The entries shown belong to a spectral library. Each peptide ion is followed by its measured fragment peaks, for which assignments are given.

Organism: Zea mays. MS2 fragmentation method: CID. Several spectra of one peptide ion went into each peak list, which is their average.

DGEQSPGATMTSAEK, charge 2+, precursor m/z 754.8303
[992.457, 999] y10,
[517.180, 457] b5,
[1079.488, 320] y11,
[430.150, 172] b4,
[767.349, 168] y7,
[499.170, 154] b5-H2O,
[746.315, 152] precursor-H2O²⁺+i,
[895.405, 122] y9,
[745.812, 116] precursor-H2O²⁺,
[302.093, 111] b3,
[500.163, 98],
[535.264, 89] y5,
[496.731, 89] y10²⁺,
[604.276, 80] y12²⁺,
[666.302, 79] y6,
[595.270, 76] y12-H2O²⁺,
[472.160, 67],
[434.216, 64] y4,
[737.304, 64],
[482.145, 63],
[742.289, 61] b8,
[838.385, 61] y8,
[1207.544, 51] y12,
[319.118, 51],
[412.140, 45] b4-H2O,
[846.350, 39],
[974.452, 35] y10-H2O
Match probability: 0.99

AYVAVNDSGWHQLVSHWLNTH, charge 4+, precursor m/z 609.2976
[965.935, 999] y16²⁺,
[207.112, 721] a2,
[807.886, 700] y13²⁺,
[701.326, 632] y18³⁺+i,
[686.336, 581] y11²⁺,
[670.323, 545] y5,
[644.297, 541] y16³⁺,
[644.621, 484] y16³⁺+i,
[957.425, 453] y16-NH3²⁺,
[851.402, 428] y14²⁺,
[894.413, 426] y7,
[909.417, 420] y15²⁺+i,
[1051.988, 393] y18²⁺+2i,
[235.101, 387] b2,
[677.314, 381] y17³⁺,
[779.882, 358],
[700.994, 356] y18³⁺,
[257.121, 353] y2,
[993.481, 336] y8,
[671.639, 318],
[695.319, 289],
[908.918, 279] y15²⁺,
[971.918, 260],
[677.982, 259],
[632.950, 255],
[728.352, 254],
[1016.471, 250],
[329.138, 246] internal VND,
[334.172, 240] b3,
[522.240, 237],
[672.312, 231],
[638.617, 228],
[405.200, 223] b4,
[1005.586, 219],
[404.191, 209] y6²⁺,
[647.948, 188],
[1050.999, 188] y18²⁺,
[923.407, 181],
[1051.488, 171] y18²⁺+i,
[1015.972, 170],
[681.641, 167],
[865.404, 162],
[583.220, 162],
[825.356, 150],
[795.388, 149],
[739.340, 116],
[1261.565, 87],
[978.455, 63]
Match probability: 0.99

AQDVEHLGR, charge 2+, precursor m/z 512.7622
[825.412, 999] y7,
[611.317, 754] y5,
[710.385, 384] y6,
[482.271, 260] y4,
[495.240, 186],
[315.126, 184] b3,
[468.723, 172] y8-NH3²⁺,
[936.445, 158] y8-NH3,
[808.395, 134] y7-NH3,
[481.196, 99] internal DVEH,
[680.295, 98] b6,
[345.222, 87] y3,
[593.303, 81] y5-H2O,
[298.096, 79] b3-NH3,
[504.241, 67] precursor-NH3²⁺,
[446.184, 42],
[954.478, 38],
[793.377, 35] b7,
[790.392, 33]
Match probability: 0.99

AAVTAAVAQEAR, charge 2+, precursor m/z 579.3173
[744.387, 999] y7,
[916.470, 992] y9,
[815.424, 816] y8,
[574.285, 640] y5,
[673.351, 637] y6,
[503.248, 161] y4,
[1015.538, 116] y10,
[485.263, 113] b6,
[325.180, 103] b4-H2O,
[396.217, 100] b5-H2O,
[297.150, 63],
[467.252, 62] b6-H2O,
[375.191, 58] y3,
[386.196, 54],
[242.145, 53] b3,
[315.160, 53],
[244.125, 46] internal TAA,
[254.145, 45],
[246.152, 39] y2,
[898.463, 39] y9-H2O,
[899.449, 38] y9-NH3,
[727.362, 37] y7-NH3,
[386.233, 36],
[584.330, 35] b7,
[557.258, 34] y5-NH3,
[368.186, 33],
[926.455, 30],
[415.231, 28],
[457.270, 28] a6,
[570.803, 27],
[566.321, 27] b7-H2O,
[344.194, 27],
[798.398, 26] y8-NH3,
[368.222, 26],
[351.196, 25],
[442.256, 23]
Match probability: 0.99

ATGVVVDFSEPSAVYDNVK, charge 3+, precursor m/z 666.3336
[992.495, 999] y9,
[638.304, 726] y5,
[841.363, 599],
[497.250, 537] y9²⁺+i,
[496.748, 532] y9²⁺,
[771.401, 514] b8-H2O,
[712.330, 499],
[428.243, 487] b5,
[895.440, 420] y8,
[475.245, 363] y4,
[954.460, 305] y18-H2O²⁺,
[737.374, 236] y6,
[642.341, 199] b7,
[527.315, 192] b6,
[761.387, 191],
[876.431, 185] b9,
[1083.498, 180],
[1006.477, 177],
[701.386, 173],
[690.333, 173],
[642.294, 160],
[843.386, 146],
[905.405, 121]
Match probability: 0.99